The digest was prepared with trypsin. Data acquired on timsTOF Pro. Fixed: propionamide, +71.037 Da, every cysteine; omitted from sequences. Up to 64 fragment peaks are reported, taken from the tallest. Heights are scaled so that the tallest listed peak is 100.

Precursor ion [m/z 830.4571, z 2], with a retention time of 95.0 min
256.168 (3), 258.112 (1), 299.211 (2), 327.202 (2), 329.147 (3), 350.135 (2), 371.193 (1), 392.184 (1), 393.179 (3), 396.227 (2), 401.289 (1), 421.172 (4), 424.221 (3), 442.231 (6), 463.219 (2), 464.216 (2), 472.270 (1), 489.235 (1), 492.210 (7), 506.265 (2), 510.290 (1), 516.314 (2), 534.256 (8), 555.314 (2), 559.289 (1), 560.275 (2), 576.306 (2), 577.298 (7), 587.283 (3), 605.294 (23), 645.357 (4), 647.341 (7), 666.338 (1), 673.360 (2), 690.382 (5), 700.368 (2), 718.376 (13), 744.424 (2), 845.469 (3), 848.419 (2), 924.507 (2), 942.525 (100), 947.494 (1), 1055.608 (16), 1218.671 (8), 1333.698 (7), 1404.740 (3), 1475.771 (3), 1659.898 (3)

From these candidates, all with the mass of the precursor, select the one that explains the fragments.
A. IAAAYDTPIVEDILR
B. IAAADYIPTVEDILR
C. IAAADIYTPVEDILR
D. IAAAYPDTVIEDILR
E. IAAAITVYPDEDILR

Option B.

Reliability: 0.99
Fragment ions:
b(3)+: 256.168
b(4)+: 327.202
internal AAAD: 329.147
internal ADY: 350.135
internal DYI: 392.184
y(3)+: 401.289
internal AADY: 421.172
b(5)-H2O+: 424.221
b(5)+: 442.231
internal ADYI: 463.219
internal DYIP: 489.235
y(4)+: 516.314
a(6)+: 577.298
b(6)-H2O+: 587.283
b(6)+: 605.294
y(5)+: 645.357
a(7)+: 690.382
b(7)-H2O+: 700.368
b(7)+: 718.376
y(6)+: 744.424
y(7)+: 845.469
y(8)-H2O+: 924.507
y(8)+: 942.525
y(9)+: 1055.608
y(10)+: 1218.671
y(11)+: 1333.698
y(12)+: 1404.740
y(13)+: 1475.771
p+: 1659.898